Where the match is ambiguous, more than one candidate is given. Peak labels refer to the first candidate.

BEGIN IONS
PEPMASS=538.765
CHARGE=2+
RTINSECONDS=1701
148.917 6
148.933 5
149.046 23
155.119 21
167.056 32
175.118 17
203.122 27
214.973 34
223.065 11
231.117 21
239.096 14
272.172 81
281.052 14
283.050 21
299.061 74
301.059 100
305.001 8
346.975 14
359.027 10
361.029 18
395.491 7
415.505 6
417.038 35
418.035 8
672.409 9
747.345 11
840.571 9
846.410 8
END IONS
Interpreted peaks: 175.12 is y1, 203.12 is a2, 231.12 is b2, 272.17 is y2, 747.35 is y6, 846.41 is y7
Suggested sequence: VMVIC(+57.02)SDPR
ID confidence: 0.99
Mods: carbamidomethylation on C5 | Formula: C44H77N13O14S2 | Monoisotopic mass: 1075.5154 Da | Backbone bonds with an ion: 4 of 8 | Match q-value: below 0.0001 | Species: Mycobacterium tuberculosis

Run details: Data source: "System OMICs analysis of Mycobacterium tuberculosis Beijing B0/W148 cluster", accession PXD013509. Source organism: Mycobacterium tuberculosis. The sample: material: cells; medium: Middlebrook 7H9 with OADC; extract: whole-cell lysate, in-gel trypsin digest. The protein sample was treated with trypsin for digestion. The mass spectrometer used for acquisition was Q Exactive.